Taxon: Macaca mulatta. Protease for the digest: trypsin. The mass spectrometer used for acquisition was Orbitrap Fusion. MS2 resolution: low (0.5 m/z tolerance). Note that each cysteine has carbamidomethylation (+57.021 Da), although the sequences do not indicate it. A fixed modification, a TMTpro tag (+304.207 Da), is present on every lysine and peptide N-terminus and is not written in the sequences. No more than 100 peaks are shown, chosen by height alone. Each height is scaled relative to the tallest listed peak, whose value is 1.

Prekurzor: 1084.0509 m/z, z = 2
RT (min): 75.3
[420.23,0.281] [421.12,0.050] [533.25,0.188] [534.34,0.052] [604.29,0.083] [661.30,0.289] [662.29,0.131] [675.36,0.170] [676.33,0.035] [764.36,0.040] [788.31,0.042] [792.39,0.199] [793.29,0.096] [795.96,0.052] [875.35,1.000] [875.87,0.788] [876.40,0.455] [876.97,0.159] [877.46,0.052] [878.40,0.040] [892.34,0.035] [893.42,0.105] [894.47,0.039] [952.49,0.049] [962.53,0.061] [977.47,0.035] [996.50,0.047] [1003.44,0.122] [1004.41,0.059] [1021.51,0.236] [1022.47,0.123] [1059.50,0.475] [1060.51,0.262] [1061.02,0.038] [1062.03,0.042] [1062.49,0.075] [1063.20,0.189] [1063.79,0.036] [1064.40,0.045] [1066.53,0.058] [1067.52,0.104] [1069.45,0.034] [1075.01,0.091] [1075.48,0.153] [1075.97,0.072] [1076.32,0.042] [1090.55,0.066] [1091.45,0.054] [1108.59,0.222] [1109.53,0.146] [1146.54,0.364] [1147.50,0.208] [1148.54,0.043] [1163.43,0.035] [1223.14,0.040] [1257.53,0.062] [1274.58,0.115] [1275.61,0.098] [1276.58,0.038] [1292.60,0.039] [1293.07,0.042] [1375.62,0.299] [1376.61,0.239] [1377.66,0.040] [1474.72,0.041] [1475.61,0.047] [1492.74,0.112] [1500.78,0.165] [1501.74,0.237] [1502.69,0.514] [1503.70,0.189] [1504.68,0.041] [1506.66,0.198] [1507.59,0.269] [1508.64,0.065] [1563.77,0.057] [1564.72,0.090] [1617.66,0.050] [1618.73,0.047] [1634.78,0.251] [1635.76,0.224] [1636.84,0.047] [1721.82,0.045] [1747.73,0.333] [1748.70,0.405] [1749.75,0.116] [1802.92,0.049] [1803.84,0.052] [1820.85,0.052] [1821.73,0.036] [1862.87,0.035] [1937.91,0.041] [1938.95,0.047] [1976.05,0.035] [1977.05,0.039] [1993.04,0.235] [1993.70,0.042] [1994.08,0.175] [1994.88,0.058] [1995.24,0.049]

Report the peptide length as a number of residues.
Number of residues: 18.

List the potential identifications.
DIQMTQSPSALSASVGDR
Conf.: 99%

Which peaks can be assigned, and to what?
420.23 -> b1+, 421.12 -> b1+ iso1, 533.25 -> y5+ or b2+, 604.29 -> y6+, 661.30 -> b3+, 662.29 -> b3+ iso1, 764.36 -> a4+, 792.39 -> b4+, 793.29 -> b4+ iso1, 875.35 -> y9+, 893.42 -> b5+, 894.47 -> b5+ iso1, 962.53 -> y10+, 1003.44 -> b6-H2O+, 1021.51 -> b6+, 1022.47 -> b6+ iso1, 1059.50 -> y11+, 1060.51 -> y11+ iso1, 1075.01 -> precursor-H2O++, 1090.55 -> b7-H2O+, 1108.59 -> b7+, 1109.53 -> b7+ iso1, 1146.54 -> y12+, 1147.50 -> y12+ iso1, 1257.53 -> y13-NH3+, 1274.58 -> y13+, 1292.60 -> b9+, 1375.62 -> y14+, 1376.61 -> y14+ iso1, 1506.66 -> y15+, 1563.77 -> b12+, 1634.78 -> y16+ or b13+, 1721.82 -> b14+, 1747.73 -> y17+, 1748.70 -> y17+ iso1, 1802.92 -> b15-H2O+, 1820.85 -> b15+, 1821.73 -> b15+ iso1, 1976.05 -> b17-NH3+, 1977.05 -> b17-NH3+ iso1, 1993.04 -> b17+